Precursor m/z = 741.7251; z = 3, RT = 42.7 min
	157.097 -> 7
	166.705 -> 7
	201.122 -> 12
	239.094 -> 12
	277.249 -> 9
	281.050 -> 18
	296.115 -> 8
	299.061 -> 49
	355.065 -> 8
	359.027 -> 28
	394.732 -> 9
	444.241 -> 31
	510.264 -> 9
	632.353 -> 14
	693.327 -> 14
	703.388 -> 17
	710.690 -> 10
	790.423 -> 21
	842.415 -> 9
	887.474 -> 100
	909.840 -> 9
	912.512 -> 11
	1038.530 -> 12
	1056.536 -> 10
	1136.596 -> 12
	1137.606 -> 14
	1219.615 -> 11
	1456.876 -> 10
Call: EAPVVPHGTVSYVPSAAIIC(+57.02)R (low)
Measured neutral mass: 2222.153 Da
Labelled peaks:
y5	632.353
y6	703.388
y7	790.423
y8	887.474
y8 2+	444.241
b11-H2O	1056.536
b12-H2O	1219.615
TV internal	201.122

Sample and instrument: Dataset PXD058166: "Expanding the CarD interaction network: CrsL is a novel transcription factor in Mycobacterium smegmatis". Sample: Mycolicibacterium smegmatis. The sample: material: cells; genotype: wild type (untagged); time: stationary phase (24 h); medium: Middlebrook 7H9 with 0.2% glycerol and 0.05% Tween 80; extract: anti-FLAG immunoprecipitation eluate. Proteolysis: trypsin. Acquired on Orbitrap Fusion Lumos with HCD.